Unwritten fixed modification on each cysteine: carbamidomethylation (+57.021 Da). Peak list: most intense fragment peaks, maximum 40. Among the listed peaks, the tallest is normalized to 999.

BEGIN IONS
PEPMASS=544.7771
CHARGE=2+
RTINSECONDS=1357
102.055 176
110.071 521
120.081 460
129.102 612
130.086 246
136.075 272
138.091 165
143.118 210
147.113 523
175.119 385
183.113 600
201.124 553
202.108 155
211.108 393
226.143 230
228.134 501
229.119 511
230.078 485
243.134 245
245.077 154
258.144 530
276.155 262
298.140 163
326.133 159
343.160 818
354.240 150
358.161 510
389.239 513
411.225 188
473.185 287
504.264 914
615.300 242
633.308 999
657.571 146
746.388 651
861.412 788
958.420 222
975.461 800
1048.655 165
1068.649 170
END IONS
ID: INDIEDLEK, 99%
Molecular formula: C46H77N11O19
Explained intensity: 74%
Cleavages seen: 8 of 8
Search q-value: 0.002
Source protein: Uncharacterized protein (ACA1_207500, L8GZG7)
Protein positions: 291-299
Precursor neutral mass: 1087.540 Da
Fragment matches: 102.055 = imm E | 129.102 = y1-H2O | 130.086 = y1-NH3 | 147.113 = y1 | 201.124 = internal-DI-CO | 211.108 = b2-NH3 | 228.134 = b2 | 229.119 = internal-DI | 230.078 = internal-ND | 243.134 = internal-IE | 245.077 = internal-ED | 258.144 = y2-H2O | 276.155 = y2 | 326.133 = b3-NH3 | 343.160 = b3 | 358.161 = internal-DIE | 389.239 = y3 | 473.185 = internal-DIED | 504.264 = y4 | 615.300 = y5-H2O | 633.308 = y5 | 746.388 = y6 | 861.412 = y7 | 975.461 = y8

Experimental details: Species: Acanthamoeba castellanii str. Neff. Sample conditions: strain: Neff; material: purified mature cyst walls. Protease for the digest: trypsin.